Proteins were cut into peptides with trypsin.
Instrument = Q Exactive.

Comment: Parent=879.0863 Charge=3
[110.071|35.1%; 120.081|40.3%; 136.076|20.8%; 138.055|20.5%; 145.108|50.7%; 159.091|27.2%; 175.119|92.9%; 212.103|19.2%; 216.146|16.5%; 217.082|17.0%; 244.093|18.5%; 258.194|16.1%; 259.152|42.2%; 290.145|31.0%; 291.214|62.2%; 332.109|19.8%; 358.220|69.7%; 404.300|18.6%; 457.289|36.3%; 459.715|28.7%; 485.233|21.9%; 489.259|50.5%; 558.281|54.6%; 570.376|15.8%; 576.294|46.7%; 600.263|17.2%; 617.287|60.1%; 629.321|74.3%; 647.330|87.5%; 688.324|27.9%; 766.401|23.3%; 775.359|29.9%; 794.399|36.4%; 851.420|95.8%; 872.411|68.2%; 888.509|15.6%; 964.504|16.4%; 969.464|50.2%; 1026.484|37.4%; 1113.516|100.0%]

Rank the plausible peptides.
(itraq4)-NVMSAFGLTDDQVSGPPSAPTEDR
How sure: very strong
Runners-up: none close

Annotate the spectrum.
F immonium at 120.081; intact tag at 145.108; y1 at 175.119; internal-TD at 217.082; internal-DQ at 244.093; b1 at 259.152; y2 at 290.145; internal-TDD at 332.109; b2 at 358.220; y9 2+ at 485.233; b3 at 489.259; b4-H2O at 558.281; b4 at 576.294; y5-NH3 at 600.263; y5 at 617.287; b5-H2O at 629.321; b5 at 647.330; y6 at 688.324; a6 at 766.401; y7 at 775.359; b6 at 794.399; b7 at 851.420; y8 at 872.411; b8 at 964.504; y9 at 969.464; y10 at 1026.484; y11 at 1113.516